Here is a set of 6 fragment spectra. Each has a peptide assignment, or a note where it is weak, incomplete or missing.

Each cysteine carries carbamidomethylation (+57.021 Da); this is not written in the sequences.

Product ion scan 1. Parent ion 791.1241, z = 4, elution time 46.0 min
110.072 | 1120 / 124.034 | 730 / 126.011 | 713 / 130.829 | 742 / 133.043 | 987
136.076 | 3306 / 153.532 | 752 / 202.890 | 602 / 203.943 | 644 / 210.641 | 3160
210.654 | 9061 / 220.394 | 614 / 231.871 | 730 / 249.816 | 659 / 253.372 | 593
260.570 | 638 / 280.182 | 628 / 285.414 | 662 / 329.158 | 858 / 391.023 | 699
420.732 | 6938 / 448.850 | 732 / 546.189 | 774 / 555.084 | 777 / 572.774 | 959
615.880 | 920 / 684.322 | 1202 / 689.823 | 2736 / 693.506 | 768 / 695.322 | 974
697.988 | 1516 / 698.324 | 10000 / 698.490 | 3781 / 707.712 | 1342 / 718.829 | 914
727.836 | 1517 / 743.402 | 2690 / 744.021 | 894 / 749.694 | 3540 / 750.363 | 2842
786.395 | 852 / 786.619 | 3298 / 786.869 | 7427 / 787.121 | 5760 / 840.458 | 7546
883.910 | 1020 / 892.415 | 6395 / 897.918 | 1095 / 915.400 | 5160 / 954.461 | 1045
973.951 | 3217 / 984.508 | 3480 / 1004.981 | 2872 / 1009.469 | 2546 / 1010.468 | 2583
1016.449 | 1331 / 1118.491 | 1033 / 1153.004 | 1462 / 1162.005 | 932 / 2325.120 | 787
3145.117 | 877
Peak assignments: y6 = 743.40 | y7 +P = 840.46 | y7²⁺ = 420.73 | y9 +GS = 984.51 | y10²⁺ +C = 572.77 | y12²⁺ +YA = 689.82 | y16²⁺ = 897.92 | y17²⁺ +L = 954.46 | y18²⁺ +T = 1004.98 | y20³⁺ +TH = 749.69 | b3 +RGD = 329.16 | b8 = 915.40 | b9 +T = 1016.45 | b12²⁺ +HTL = 684.32 | b13²⁺ +S = 727.84 | b16²⁺ +LTD = 892.42 | b17²⁺ +Y = 973.95 | b18²⁺ +A = 1009.47 | b13-H2O²⁺ = 718.83 | b16-NH3²⁺ = 883.91 | b21-NH3²⁺ = 1153.00 | precursor-H2O⁴⁺ = 786.62 | precursor-NH3⁴⁺ = 786.87 | H immonium = 110.07 | C(cam) immonium = 133.04 | Y immonium = 136.08 | precursor-NH3⁴⁺+i = 787.12
Candidate: RGDCPTLDTHTLSLTDYACGSPPVDREK
Conf.: strong, 90%

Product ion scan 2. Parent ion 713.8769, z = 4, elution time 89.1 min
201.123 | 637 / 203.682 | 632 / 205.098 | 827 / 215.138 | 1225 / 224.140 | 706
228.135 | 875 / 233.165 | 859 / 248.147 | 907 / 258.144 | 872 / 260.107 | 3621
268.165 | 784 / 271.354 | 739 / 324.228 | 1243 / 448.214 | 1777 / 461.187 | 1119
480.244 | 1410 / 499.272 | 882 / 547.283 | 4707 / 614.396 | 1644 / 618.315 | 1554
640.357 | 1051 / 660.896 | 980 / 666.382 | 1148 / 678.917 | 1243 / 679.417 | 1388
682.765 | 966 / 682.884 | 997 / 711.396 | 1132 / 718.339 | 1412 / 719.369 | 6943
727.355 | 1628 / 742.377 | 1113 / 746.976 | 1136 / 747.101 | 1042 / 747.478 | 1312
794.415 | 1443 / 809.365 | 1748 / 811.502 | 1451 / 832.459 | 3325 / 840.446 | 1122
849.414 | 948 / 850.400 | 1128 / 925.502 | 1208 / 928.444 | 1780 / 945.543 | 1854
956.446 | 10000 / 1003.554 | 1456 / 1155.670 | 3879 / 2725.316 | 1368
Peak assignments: y4 = 448.21 | y5 +V = 547.28 | y6 +A = 618.32 | y7 +T = 719.37 | y8 +L = 832.46 | y9 +L = 945.54 | y11 +PL = 1155.67 | b4 = 461.19 | b8 = 809.37 | b9 +F = 956.45 | b14²⁺ = 727.36 | b16²⁺ +ML = 849.41 | b14-H2O²⁺ = 718.34 | a9 = 928.44 | GF internal = 205.10 | LT internal = 215.14 | AVS internal = 258.14 | PGL internal = 268.17 | LPL internal = 324.23
Candidate: CGSRPPPGFPGLETMLPLLLTAVSEGR
Conf.: strong, 90%

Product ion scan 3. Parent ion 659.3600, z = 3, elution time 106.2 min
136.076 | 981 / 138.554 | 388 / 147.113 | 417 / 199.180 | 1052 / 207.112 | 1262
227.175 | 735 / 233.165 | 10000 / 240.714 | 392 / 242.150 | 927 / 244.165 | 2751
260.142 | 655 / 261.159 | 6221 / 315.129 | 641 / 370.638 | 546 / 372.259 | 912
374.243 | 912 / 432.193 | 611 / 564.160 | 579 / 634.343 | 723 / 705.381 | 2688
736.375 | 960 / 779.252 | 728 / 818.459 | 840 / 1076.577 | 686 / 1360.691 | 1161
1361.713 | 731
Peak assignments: y1 +K = 147.11 | y2 +P = 244.17 | y3 +K = 372.26 | y5 +MM = 634.34 | y6 +A = 705.38 | y7 +I = 818.46 | y12 = 1360.69 | b2 +FL = 261.16 | b3 +I = 374.24 | y13-H2O²⁺ = 736.38 | a2 = 233.17 | LI-CO internal = 199.18 | LI internal = 227.18 | QI internal = 242.15 | MK internal = 260.14
Candidate: FLILQ[+0.9840]GEVEQIAMMKPK
Conf.: moderate, 70%
Other contenders: FLILQGEVEQIAMMKPK isolated at M+1 - very weak, 20%; FLILQGEVEQ[+0.9840]IAMMKPK - very weak, 5%

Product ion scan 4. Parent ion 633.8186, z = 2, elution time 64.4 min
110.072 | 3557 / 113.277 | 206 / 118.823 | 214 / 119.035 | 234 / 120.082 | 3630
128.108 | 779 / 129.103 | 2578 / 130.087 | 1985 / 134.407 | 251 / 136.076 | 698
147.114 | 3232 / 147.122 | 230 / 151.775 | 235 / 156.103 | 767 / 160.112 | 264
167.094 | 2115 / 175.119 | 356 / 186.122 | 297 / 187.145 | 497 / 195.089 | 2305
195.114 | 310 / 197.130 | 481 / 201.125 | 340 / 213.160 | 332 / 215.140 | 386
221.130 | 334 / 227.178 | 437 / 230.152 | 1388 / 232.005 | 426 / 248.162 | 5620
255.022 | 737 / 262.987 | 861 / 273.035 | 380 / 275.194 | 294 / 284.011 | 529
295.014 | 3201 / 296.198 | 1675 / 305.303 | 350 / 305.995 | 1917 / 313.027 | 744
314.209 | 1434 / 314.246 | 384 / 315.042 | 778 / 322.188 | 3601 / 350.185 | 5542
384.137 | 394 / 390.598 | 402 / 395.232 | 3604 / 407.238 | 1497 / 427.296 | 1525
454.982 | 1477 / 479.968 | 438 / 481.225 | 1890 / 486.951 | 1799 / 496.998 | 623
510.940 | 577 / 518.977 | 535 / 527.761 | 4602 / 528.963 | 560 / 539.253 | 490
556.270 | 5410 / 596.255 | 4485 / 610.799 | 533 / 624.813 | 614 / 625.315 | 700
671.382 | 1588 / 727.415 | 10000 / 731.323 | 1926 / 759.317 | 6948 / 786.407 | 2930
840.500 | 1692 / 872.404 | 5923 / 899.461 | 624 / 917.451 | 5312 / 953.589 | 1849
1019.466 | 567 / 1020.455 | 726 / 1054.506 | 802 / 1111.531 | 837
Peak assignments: y1 +K = 147.11 | y2 +T = 248.16 | y3 +F = 395.23 | y5 +YL = 671.38 | y6 +D = 786.41 | y7 +M = 917.45 | y8 +H = 1054.51 | y8²⁺ = 527.76 | y9 +G = 1111.53 | y9²⁺ = 556.27 | b1 +[+42.0106]-L = 156.10 | b3 +GH = 350.19 | b4 +M = 481.23 | b5 +D = 596.26 | b6 +Y = 759.32 | b7 +L = 872.40 | b8 +F = 1019.47 | y1-H2O = 129.10 | y1-NH3 = 130.09 | y2-H2O = 230.15 | b2-H2O = 195.11 | a1 = 128.11 | a3 = 322.19 | a6 = 731.32 | precursor-H2O²⁺ = 624.81 | GH-CO internal = 167.09 | GH internal = 195.09 | HMD internal = 384.14 | DYLF internal = 539.25 | H immonium = 110.07 | F immonium = 120.08 | Y immonium = 136.08 | precursor-H2O²⁺+i = 625.32
Candidate: [+42.0106]-LGHMDYLFTK
Conf.: very strong, 99%

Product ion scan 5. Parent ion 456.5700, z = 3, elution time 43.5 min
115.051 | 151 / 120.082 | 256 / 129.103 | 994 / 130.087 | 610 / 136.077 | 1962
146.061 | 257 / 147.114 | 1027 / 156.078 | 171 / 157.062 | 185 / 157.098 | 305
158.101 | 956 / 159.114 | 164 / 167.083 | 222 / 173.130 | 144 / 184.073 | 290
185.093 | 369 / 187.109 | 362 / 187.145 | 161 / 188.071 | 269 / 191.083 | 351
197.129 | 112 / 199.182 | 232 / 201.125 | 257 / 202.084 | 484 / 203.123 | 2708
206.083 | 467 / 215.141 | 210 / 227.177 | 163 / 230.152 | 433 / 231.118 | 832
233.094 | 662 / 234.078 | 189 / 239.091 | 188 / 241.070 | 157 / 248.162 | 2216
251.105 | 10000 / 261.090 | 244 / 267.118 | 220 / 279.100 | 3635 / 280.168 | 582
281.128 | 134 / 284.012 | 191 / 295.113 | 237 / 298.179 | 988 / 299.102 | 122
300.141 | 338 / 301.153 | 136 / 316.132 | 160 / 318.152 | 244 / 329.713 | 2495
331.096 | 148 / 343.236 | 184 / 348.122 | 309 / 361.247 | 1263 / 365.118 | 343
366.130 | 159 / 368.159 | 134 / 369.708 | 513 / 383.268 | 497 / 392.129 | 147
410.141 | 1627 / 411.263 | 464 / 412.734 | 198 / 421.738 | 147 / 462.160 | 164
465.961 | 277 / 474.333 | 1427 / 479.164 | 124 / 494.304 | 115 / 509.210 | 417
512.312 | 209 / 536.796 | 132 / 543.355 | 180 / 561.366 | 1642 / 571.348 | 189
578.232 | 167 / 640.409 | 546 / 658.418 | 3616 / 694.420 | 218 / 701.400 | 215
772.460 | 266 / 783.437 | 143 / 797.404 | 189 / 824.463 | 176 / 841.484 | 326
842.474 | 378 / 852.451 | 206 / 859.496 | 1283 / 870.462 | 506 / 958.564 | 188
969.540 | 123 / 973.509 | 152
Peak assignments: y1 +K = 147.11 | y2 +T = 248.16 | y3 +I = 361.25 | y4 +L = 474.33 | y5 +S = 561.37 | y6 +P = 658.42 | y6²⁺ = 329.71 | y7 +N = 772.46 | y8 +S = 859.50 | y9 +V = 958.56 | b2 +DY = 279.10 | b3 +M = 410.14 | b4 +V = 509.21 | y1-H2O = 129.10 | y1-NH3 = 130.09 | y2-H2O = 230.15 | y3-H2O = 343.24 | y5-H2O = 543.36 | y6-H2O = 640.41 | y8-H2O = 841.48 | y8-NH3 = 842.47 | y8-NH3²⁺ = 421.74 | y10-NH3²⁺ = 536.80 | b2-H2O = 261.09 | b3-H2O = 392.13 | b5-H2O = 578.23 | a2 = 251.11 | PS-CO internal = 157.10 | VS-CO internal = 159.11 | PS-H2O internal = 167.08 | SL-CO internal = 173.13 | SN-H2O internal = 184.07 | PS internal = 185.09 | VS internal = 187.11 | IT-CO internal = 187.15 | IT-H2O internal = 197.13 | LI-CO internal = 199.18 | SL internal = 201.13 | SN internal = 202.08 | MV-CO internal = 203.12 | IT internal = 215.14 | LI internal = 227.18 | MV internal = 231.12 | YM-CO internal = 267.12 | PSL-H2O internal = 280.17 | YM internal = 295.11 | PSL internal = 298.18 | MVS-H2O internal = 300.14 | VSN internal = 301.15 | MVS internal = 318.15 | PSLI internal = 411.26 | PSLIT internal = 512.31 | Y immonium = 136.08
Candidate: DYMVSNPSLITK
Conf.: very strong, 99%

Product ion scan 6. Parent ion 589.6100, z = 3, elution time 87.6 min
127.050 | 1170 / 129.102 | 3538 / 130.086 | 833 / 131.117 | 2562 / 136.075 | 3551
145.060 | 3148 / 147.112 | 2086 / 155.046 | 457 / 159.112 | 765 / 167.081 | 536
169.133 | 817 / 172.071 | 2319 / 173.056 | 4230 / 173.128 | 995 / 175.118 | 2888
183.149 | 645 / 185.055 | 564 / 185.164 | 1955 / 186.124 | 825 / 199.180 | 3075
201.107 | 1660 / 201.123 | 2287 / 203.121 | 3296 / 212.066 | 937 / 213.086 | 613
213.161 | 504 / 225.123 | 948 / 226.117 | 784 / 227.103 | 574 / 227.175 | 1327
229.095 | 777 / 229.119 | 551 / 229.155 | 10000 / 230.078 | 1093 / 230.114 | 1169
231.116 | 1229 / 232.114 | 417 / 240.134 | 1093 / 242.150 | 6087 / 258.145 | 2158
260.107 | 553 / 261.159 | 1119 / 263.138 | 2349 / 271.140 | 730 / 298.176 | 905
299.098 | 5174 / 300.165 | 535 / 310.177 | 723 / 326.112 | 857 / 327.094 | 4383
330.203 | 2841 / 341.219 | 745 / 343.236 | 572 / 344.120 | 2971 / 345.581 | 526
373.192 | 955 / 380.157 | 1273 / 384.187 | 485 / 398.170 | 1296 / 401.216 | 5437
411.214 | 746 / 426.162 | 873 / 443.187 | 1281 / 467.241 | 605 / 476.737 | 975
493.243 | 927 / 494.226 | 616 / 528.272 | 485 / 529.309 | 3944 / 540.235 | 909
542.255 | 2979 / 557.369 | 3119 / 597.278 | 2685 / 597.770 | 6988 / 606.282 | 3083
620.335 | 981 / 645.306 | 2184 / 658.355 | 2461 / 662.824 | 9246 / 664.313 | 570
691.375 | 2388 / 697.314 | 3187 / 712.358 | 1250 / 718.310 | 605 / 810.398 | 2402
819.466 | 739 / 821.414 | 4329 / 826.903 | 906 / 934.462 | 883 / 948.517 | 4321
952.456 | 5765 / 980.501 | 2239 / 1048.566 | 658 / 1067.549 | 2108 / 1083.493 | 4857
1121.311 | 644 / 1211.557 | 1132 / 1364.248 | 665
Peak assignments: y1 +R = 175.12 | y3 +PE = 401.22 | y3²⁺ = 201.11 | y4 +K = 529.31 | y5 +E = 658.36 | y6 +Y = 821.41 | y6²⁺ = 411.21 | y7 +M = 952.46 | y7²⁺ = 476.74 | y8 +M = 1083.49 | y8²⁺ = 542.26 | y9 +Q = 1211.56 | y9²⁺ = 606.28 | y10²⁺ +L = 662.82 | y11²⁺ +V = 712.36 | b2 +N[+0.9840]G = 173.06 | b3 +G = 230.08 | b4 +N = 344.12 | b5 +V = 443.19 | y3-NH3 = 384.19 | y7-H2O = 934.46 | y9-H2O²⁺ = 597.28 | y9-NH3²⁺ = 597.77 | b2-H2O = 155.05 | b3-H2O = 212.07 | b4-H2O = 326.11 | b4-NH3 = 327.09 | b5-NH3 = 426.16 | a2 = 145.06 | GN internal = 172.07 | VL-CO internal = 185.16 | VL internal = 213.16 | PE internal = 227.10 | GGN internal = 229.10 | EK-H2O internal = 240.13 | LQ internal = 242.15 | EK internal = 258.15 | QM internal = 260.11 | GNV internal = 271.14 | VLQ internal = 341.22 | LQM internal = 373.19 | Y immonium = 136.08
Candidate: N[+0.9840]GGNVLQMMYEKPER
Conf.: strong, 90%
Other contenders: NGGN[+0.9840]VLQMMYEKPER - very weak, 10%
The doubt is over which residue is modified.

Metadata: Taxon: Homo sapiens. Protein digestion was performed with trypsin. Ions fragmented via HCD.